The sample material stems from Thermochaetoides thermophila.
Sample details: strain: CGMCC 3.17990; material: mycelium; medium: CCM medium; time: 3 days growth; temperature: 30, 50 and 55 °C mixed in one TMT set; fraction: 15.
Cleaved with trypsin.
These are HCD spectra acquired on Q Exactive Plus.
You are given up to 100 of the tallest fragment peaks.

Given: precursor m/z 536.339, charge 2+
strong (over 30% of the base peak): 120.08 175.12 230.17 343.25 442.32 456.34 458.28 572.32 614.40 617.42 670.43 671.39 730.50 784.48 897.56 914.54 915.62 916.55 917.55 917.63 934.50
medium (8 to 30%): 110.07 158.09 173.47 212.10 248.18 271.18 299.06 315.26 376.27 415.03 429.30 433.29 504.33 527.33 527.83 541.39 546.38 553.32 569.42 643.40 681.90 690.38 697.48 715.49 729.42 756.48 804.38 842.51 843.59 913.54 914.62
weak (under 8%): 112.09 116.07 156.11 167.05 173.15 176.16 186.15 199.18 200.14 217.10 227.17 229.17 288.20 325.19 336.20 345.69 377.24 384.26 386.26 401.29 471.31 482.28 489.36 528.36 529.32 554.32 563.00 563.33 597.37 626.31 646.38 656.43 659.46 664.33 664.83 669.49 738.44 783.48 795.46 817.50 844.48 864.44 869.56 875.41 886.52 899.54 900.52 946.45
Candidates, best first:
  [TMT6plex]-LDNVLIR (99%)
Modifications: a TMT 6/10/11-plex tag on the N-terminus | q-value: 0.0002 | Measured neutral mass: 1070.663 Da
Fragment assignments:
b5 784.48
y1 175.12
b4 671.39
intact tag 230.17
y5 614.40
b1 343.25
b2 458.28
b3 572.32
b6 897.56
a1 315.26
y6 729.42
a4 643.40
y2-17 271.18
parent-17^2 527.83
a5 756.48
y1-17 158.09
parent-18^2 527.33
y3-17 384.26
y5-17 597.37
y2 288.20
immonium R-17 112.09
a6 869.56
y3 401.29
b3-18 554.32
Likely co-fragmented peptide: [TMT6plex]-IVVEFSSPNIAK[TMT6plex]PFHAGHLR (5+), giving b2 442.32, y4 482.28, b3 541.39, y5 553.32, b4 670.43, y6 690.38, b5 817.50, y8 934.50